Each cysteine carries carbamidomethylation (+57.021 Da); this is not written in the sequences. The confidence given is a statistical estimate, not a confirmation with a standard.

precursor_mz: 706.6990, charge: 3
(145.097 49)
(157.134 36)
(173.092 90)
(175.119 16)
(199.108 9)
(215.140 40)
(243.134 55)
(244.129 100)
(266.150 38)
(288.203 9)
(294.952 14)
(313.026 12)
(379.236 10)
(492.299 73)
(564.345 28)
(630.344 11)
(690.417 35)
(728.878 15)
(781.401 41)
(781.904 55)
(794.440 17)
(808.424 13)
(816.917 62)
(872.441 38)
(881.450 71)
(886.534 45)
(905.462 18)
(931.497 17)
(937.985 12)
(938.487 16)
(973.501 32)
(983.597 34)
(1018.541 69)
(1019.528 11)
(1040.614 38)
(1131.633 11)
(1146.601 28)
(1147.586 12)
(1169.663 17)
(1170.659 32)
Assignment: TAAIEASQSLQSHTEYIIR (0.99)
Mods: none
Calculated monoisotopic mass: 2117.0753 Da
Intensity explained: 66%
Bonds covered: 13 of 18
Protein match: PX domain-containing protein kinase-like protein (PXK, Q7Z7A4)
Protein's organism: Homo sapiens
Labelled peaks:
y1 175.119
y2 288.203
y4 564.345
y6 794.440
y7 931.497
y8 1018.541
y9 1146.601
y10^2 630.344
y13^2 781.401
y14^2 816.917
y15^2 881.450
y16^2 937.985
y17^2 973.501
b2 173.092
b3 244.129
y12-H2O^2 728.878
y15-H2O^2 872.441
a2 145.097
internal IE-CO 215.140
internal IE 243.134
y13^2 13C 781.904
y16^2 13C 938.487

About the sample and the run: The specimen is from Homo sapiens. Fragmentation: HCD.